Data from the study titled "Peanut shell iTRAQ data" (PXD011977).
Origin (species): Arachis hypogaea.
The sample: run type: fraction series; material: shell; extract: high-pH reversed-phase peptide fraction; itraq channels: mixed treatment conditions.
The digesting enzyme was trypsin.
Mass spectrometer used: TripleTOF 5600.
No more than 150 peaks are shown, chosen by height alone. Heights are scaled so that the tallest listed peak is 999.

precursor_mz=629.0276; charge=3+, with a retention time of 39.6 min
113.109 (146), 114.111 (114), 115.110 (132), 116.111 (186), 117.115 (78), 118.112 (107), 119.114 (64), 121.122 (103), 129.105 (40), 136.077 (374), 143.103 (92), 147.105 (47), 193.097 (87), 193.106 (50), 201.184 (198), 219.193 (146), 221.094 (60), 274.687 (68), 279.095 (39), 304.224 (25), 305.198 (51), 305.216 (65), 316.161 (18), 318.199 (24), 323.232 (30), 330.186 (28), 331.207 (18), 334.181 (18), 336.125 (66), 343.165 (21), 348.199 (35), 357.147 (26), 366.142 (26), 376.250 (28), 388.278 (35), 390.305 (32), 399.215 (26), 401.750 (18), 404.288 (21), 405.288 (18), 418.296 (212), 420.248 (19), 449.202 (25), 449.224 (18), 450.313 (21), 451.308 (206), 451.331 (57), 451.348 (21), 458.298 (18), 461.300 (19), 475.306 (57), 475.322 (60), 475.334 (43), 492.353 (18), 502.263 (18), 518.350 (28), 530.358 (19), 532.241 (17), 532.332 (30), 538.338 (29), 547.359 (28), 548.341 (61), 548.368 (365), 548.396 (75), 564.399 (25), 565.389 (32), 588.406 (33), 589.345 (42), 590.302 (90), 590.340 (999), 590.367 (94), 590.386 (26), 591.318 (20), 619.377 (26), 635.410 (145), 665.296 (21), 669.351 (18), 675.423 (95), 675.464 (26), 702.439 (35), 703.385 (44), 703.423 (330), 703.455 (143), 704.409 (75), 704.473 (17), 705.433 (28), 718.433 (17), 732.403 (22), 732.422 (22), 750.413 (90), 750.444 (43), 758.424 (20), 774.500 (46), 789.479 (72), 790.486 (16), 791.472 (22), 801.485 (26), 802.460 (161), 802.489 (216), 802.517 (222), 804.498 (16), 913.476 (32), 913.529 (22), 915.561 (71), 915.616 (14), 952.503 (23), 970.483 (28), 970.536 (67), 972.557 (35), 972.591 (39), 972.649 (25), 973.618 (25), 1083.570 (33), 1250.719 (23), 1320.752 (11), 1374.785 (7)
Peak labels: 590.34 [b3] | 136.08 [immonium Y] | 548.37 [y2] | 703.42 [b4] | 802.49 [b5] | 418.30 [b1] | 451.31 [y1] | 116.11 [reporter] | 113.11 [reporter] | 635.41 [y3] | 115.11 [reporter] | 114.11 [reporter] | 118.11 [reporter] | 121.12 [reporter] | 117.12 [reporter] | 915.56 [b6] | 274.69 [y2++] | 119.11 [reporter] | 475.32 [b2] | 774.50 [a5] | 750.44 [y4] | 279.10 [int(YD)] | 972.59 [b7] | 1083.57 [y7] | 913.48 [y5] | 390.31 [a1] | 449.20 [int(LGYD)] | 318.20 [y3++] | 952.50 [y6-H2O] | 732.42 [y4-H2O] | 530.36 [y2-H2O]
Peptide candidates:
- [iTRAQ8plex]-LGDIVLGYDSPK[iTRAQ8plex] [0.99]
Modified residues: an iTRAQ 8-plex tag on the N-terminus and an iTRAQ 8-plex tag on K12; Molecular formula: C72[13C]14H141N19[15N]2O25; Calculated mass: 1884.0818 Da; Cleavages seen: 11 of 11; Protein match: Aldose 1-epimerase (Ahy_B10g105459, A0A444X861); Residues: 64-75; Organism: Arachis hypogaea; Residues whose order the peaks leave open: none